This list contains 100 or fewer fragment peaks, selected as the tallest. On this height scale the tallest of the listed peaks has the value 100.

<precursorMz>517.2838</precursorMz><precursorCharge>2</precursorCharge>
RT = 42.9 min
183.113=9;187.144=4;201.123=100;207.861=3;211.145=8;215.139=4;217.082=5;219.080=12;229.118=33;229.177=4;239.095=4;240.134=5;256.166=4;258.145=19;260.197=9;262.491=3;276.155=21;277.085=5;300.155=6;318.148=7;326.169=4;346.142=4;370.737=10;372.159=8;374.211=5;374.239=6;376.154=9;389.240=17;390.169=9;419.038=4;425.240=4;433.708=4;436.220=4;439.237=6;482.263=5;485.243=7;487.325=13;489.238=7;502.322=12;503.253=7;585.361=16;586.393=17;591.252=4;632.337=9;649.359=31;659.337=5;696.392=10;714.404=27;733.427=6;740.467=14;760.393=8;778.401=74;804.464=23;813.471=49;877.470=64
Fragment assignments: 276.155 is y2 +EK, 389.240 is y3 +L, 502.322 is y4 +L, 649.359 is y5 +M[Oxidation], 778.401 is y6 +E, 877.470 is y7 +V, 439.237 is y7 2+, 256.166 is b3 +GVV, 258.145 is y2-H2O, 585.361 is y5-CH4SO, 632.337 is y5-NH3, 714.404 is y6-CH4SO, 760.393 is y6-H2O, 813.471 is y7-CH4SO, 372.159 is internal EM[Oxidation]L-H2O, 374.211 is internal M[Oxidation]LL, 376.154 is internal VEM[Oxidation], 390.169 is internal EM[Oxidation]L, 489.238 is internal VEM[Oxidation]L, 503.253 is internal EM[Oxidation]LL
First choice: GVVEM[Oxidation]LLEK (99%)
Molecular formula: C45H80N10O15S | Monoisotopic mass: 1032.5525 Da | Precursor mass error: +0.5 ppm | Intensity explained: 53% | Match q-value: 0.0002 | Source protein: Phenylalanine--tRNA ligase beta subunit (pheT, Q8KEF9) | Taxon: Chlorobaculum tepidum | Order not fixed by the main ion series: G1-V2, E8-K9

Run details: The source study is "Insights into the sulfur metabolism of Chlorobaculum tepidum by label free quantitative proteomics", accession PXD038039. Source organism: Chlorobaculum tepidum TLS. Conditions of this sample: material: extracellular sulfur globules; time: 20 hours post incubation. For digestion, trypsin was used. The experiment used HCD for fragmentation.